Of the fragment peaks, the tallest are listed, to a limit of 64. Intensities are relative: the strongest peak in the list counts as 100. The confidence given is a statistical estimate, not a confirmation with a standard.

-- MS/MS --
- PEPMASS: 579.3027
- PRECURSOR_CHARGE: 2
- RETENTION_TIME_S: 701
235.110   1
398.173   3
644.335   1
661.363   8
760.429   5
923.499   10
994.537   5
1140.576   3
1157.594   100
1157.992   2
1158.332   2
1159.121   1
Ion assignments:
b2: 235.11
b3: 398.17
y5-NH3: 644.34
y5: 661.36
y6: 760.43
y7: 923.50
y8: 994.54
parent: 1157.59
Match: YAYVTERQK
Match confidence: 99%
Alternatives: none close
Elemental formula: C52H80N14O16; Theoretical neutral mass: 1156.5877 Da; Mass error: +2.7 ppm; Intensity explained: 94%; Bonds covered: 4 of 8; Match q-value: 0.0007; Organism: Homo sapiens; Measured neutral mass: 1156.591 Da

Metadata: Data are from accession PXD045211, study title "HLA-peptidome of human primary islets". Sample species: Homo sapiens. The study asks how interferon-alpha changes the HLA class I peptide repertoire presented by pancreatic beta cells, relevant to type 1 diabetes. This dataset holds the validation arm: HLA-I-bound peptides eluted from untreated primary human islet preparations from two non-diabetic donors, each injected twice. Experimental condition: material: pancreatic islets; clinical group: non-diabetic donor; treatment: none (untreated); extract: HLA class I-bound peptides (W6/32 immunoprecipitation). The peptides were measured without protease digestion. Tandem mass spectra were obtained on timsTOF SCP.